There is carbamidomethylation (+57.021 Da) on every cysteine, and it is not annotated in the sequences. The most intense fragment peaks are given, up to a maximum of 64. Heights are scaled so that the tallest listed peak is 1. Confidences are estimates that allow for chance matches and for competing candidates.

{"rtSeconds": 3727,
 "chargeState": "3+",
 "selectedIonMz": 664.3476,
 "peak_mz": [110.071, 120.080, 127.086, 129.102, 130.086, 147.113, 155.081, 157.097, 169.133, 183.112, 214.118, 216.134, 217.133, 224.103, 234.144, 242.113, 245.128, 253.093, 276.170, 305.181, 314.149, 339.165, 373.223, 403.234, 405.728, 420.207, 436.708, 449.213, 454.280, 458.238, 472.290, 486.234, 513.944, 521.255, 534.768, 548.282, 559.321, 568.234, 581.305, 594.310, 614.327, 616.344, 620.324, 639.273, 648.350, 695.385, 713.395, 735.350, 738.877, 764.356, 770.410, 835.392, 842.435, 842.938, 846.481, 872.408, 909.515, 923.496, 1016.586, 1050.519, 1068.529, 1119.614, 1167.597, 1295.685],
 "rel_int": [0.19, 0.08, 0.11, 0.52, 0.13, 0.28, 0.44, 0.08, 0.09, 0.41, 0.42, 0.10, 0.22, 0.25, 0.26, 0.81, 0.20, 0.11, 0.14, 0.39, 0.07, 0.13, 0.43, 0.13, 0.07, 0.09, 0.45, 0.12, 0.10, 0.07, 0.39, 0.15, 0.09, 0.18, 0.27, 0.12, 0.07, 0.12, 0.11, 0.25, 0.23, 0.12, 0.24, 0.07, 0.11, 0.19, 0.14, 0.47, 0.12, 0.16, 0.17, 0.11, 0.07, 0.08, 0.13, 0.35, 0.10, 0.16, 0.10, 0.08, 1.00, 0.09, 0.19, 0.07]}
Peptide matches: {"[Gln->pyro-Glu]-QVPGSPFKVPVHDVTDASK": "99%"}
Modifications: cyclisation to pyroglutamate on the N-terminus | Explained intensity: 80% | Stretches of unproven order: Q1-V2, G4-S5, P6-F7, P10-V11
Matched peaks:
y(1): 147.113
y(2): 234.144
y(3): 305.181
y(4): 420.207
y(5): 521.255
y(6): 620.324
y(7): 735.350
y(8): 872.408
y(8) 2+: 436.708
y(10): 1068.529
y(10) 2+: 534.768
y(11): 1167.597
y(12): 1295.685
y(12) 2+: 648.350
y(14) 2+: 770.410
y(16) 2+: 842.435
y(17) 3+: 594.310
b(9): 923.496
b(11): 1119.614
y(1)-H2O: 129.102
y(1)-NH3: 130.086
y(2)-H2O: 216.134
y(10)-H2O: 1050.519
a(2): 183.112
internal-PG-CO: 127.086
internal-PG: 155.081
internal-PF-CO: 217.133
internal-PGS-H2O: 224.103
internal-PGS: 242.113
internal-PF: 245.128
internal-HD: 253.093
internal-FK: 276.170
internal-PGSP: 339.165
internal-PFK: 373.223
internal-PVHD: 449.213
internal-PFKV: 472.290
internal-PGSPF: 486.234
internal-PVHDV: 548.282
internal-PGSPFK: 614.327
imm. H: 110.071
imm. F: 120.080
y(16) 2+ isotope: 842.938

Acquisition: Biological source: Homo sapiens. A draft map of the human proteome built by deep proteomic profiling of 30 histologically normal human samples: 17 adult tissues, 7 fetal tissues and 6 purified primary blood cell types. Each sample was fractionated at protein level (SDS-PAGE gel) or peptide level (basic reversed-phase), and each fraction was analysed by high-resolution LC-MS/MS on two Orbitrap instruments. MS2 fragmentation method: HCD.